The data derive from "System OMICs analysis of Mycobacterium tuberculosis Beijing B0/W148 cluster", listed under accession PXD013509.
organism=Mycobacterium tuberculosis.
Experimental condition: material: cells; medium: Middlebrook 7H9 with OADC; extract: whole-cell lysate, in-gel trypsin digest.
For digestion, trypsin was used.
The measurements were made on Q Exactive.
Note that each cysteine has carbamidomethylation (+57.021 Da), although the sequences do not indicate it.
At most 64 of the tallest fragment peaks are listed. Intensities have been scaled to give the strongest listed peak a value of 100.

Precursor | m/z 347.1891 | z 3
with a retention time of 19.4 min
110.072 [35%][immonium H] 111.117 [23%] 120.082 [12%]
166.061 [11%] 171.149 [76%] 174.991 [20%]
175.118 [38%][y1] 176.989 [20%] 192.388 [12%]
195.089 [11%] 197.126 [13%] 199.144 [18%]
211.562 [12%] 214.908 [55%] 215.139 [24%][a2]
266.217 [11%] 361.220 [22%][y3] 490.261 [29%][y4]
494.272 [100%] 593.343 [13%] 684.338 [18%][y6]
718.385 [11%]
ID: LELGHESVR, 99%
Modifications: none; Chemical formula: C44H74N14O15; Calculated monoisotopic mass: 1038.5458 Da; Precursor mass error: -0.3 ppm; Bond coverage: 4 of 8; Protein: ATP synthase subunit b-delta (atpFH, P9WPV3); Position in protein: 119-127; Measured neutral mass: 1038.545 Da; Order not fixed by the main ion series: L1-L3, G4-H5, S7-V8